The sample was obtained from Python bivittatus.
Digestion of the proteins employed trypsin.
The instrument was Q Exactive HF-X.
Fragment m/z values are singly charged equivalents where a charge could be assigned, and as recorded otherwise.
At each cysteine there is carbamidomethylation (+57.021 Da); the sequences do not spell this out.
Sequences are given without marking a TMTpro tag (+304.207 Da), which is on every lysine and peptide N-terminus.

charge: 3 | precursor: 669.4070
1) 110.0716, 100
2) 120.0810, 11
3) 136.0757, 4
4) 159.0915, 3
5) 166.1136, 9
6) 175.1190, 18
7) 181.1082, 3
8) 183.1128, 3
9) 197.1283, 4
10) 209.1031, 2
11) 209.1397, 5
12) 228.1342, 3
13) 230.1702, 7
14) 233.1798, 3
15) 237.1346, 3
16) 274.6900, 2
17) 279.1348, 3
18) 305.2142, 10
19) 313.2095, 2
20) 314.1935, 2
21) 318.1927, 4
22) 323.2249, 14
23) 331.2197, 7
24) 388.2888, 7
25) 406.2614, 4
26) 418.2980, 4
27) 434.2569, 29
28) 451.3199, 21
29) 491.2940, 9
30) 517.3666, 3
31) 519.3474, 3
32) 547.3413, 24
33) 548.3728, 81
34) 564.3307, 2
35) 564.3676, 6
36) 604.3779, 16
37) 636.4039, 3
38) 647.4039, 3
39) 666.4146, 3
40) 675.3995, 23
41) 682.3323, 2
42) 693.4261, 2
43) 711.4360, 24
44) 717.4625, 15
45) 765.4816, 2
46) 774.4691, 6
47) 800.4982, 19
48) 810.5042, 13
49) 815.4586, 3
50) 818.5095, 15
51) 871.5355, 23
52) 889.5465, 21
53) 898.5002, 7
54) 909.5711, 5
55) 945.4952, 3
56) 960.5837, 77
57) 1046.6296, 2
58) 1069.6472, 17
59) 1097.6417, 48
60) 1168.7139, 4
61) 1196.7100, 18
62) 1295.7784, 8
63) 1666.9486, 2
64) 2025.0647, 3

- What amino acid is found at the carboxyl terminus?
  K, lysine.

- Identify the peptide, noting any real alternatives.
  WILTAAHVVYPK
Posterior probability: 99%

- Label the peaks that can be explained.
  110.0716 = imm. H | 136.0757 = imm. Y | 159.0915 = imm. W | 181.1082 = int. AH-CO | 209.1031 = int. AH | 209.1397 = int. HV-CO | 237.1346 = int. HV | 274.6900 = y(2)²⁺ | 305.2142 = cleaved tag | 451.3199 = y(1) | 491.2940 = b(1) | 548.3728 = y(2) | 604.3779 = b(2) | 693.4261 = y(3)-H2O | 711.4360 = y(3) | 717.4625 = b(3) | 800.4982 = b(4)-H2O | 810.5042 = y(4) | 818.5095 = b(4) | 871.5355 = b(5)-H2O | 889.5465 = b(5) | 909.5711 = y(5) | 960.5837 = b(6) | 1046.6296 = y(6) | 1069.6472 = a(7) | 1097.6417 = b(7) | 1168.7139 = a(8) | 1196.7100 = b(8) | 1295.7784 = b(9)

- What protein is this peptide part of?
  complement subcomponent C1r (C1R, A0A9F2NP12), residues 489 to 500.

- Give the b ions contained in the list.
  b1, b2, b3, b4, b5, b6, b7, b8 and b9.

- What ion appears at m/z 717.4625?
  For m/z 717.4625, the assignment is b(3): the first 3 residues (WIL), charge 1+.